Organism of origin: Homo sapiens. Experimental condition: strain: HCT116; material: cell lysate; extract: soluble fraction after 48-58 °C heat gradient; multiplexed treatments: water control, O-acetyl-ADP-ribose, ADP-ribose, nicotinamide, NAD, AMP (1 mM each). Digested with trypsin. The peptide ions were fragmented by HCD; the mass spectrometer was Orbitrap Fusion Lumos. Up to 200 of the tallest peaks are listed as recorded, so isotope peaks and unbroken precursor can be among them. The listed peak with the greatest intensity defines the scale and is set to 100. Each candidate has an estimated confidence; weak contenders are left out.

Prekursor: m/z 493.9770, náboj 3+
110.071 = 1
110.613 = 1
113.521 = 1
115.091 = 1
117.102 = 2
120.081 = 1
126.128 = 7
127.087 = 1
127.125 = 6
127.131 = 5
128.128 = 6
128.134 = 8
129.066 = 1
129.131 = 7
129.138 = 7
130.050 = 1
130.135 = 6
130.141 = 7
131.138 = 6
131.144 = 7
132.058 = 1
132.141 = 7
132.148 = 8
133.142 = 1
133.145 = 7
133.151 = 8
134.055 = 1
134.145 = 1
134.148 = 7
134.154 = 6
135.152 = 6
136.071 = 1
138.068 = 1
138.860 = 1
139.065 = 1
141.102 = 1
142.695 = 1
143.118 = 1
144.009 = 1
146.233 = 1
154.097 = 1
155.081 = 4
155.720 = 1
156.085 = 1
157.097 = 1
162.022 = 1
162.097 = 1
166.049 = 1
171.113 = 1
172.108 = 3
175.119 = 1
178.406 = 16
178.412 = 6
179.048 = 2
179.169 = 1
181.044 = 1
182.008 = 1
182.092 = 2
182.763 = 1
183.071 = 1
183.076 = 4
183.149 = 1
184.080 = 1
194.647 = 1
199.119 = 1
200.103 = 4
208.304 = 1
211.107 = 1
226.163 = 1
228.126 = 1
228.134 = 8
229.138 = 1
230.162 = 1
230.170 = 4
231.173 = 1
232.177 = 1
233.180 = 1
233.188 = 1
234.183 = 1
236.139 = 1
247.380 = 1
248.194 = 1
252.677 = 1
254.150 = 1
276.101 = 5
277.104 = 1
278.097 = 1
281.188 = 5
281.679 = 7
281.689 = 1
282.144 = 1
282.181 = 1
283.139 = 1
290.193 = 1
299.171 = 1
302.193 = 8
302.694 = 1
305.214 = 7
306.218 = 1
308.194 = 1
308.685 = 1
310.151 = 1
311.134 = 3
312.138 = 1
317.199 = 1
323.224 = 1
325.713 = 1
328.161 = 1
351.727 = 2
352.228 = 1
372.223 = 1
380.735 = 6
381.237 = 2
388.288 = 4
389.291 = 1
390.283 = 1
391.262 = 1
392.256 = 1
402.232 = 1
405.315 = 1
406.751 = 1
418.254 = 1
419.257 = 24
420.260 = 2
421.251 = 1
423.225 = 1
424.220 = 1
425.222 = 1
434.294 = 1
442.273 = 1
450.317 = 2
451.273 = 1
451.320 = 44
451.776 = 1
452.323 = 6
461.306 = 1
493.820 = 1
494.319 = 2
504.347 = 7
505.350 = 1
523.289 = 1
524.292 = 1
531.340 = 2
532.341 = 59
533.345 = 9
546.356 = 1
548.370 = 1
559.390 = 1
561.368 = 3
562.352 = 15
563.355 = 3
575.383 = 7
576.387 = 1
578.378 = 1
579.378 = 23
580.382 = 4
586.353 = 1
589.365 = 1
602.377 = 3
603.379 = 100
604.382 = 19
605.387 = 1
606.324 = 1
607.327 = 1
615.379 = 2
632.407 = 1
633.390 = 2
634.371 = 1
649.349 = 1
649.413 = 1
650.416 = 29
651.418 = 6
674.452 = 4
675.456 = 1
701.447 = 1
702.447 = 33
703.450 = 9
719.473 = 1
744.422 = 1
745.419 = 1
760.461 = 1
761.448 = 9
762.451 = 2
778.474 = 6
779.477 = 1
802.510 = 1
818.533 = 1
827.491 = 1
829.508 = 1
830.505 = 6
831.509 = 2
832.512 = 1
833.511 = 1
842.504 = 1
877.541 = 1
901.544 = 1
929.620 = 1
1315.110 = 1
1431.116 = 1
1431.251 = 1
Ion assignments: 126.128 reporter ion | 127.125 reporter ion | 127.131 reporter ion | 128.128 reporter ion | 128.134 reporter ion | 129.131 reporter ion | 129.138 reporter ion | 130.135 reporter ion | 130.141 reporter ion | 131.138 reporter ion | 131.144 reporter ion | 132.141 reporter ion | 132.148 reporter ion | 133.142 reporter ion | 133.145 reporter ion | 133.151 reporter ion | 134.145 reporter ion | 134.148 reporter ion | 134.154 reporter ion | 135.152 reporter ion | 143.118 int. AV-28 | 171.113 int. AV | 172.108 int. QA-28 | 200.103 int. QA | 226.163 y1^2 | 228.134 int. VQ | 229.138 int. VQ isotope | 281.679 y2-17^2 | 282.181 y2-17^2 isotope | 290.193 y2^2 | 299.171 int. AVQ | 305.214 whole tag | 306.218 whole tag isotope | 317.199 y3-17^2 | 325.713 y3^2 | 328.161 int. QAQ | 391.262 a1 | 419.257 b1 | 420.260 b1 isotope | 434.294 y1-17 | 451.320 y1 | 452.323 y1 isotope | 504.347 a2 | 505.350 a2 isotope | 531.340 y7^2 | 532.341 b2 | 533.345 b2 isotope | 561.368 y2-18 | 562.352 y2-17 | 563.355 y2-17 isotope | 575.383 a3 | 576.387 a3 isotope | 579.378 y2 | 580.382 y2 isotope | 586.353 b3-17 | 603.379 b3 | 604.382 b3 isotope | 605.387 b3 2nd isotope | 632.407 y3-18 | 633.390 y3-17 | 650.416 y3 | 651.418 y3 isotope | 674.452 a4 | 675.456 a4 isotope | 702.447 b4 | 703.450 b4 isotope | 760.461 y4-18 | 761.448 y4-17 | 762.451 y4-17 isotope | 778.474 y4 | 779.477 y4 isotope | 802.510 a5 | 830.505 b5 | 831.509 b5 isotope | 832.512 b5 2nd isotope | 833.511 b5 3rd isotope | 877.541 y5 | 901.544 b6
Proposed sequence: (tmtpro)-NLAVQAQK(tmtpro) (confident)
Mods: a TMTpro tag on the N-terminus and a TMTpro tag on K8
Cleavages seen: 7 of 7
Protein match: Tumor necrosis factor alpha-induced protein 8 (TNFAIP8, O95379)
Observed mass: 1478.909 Da
Order taken from the database: none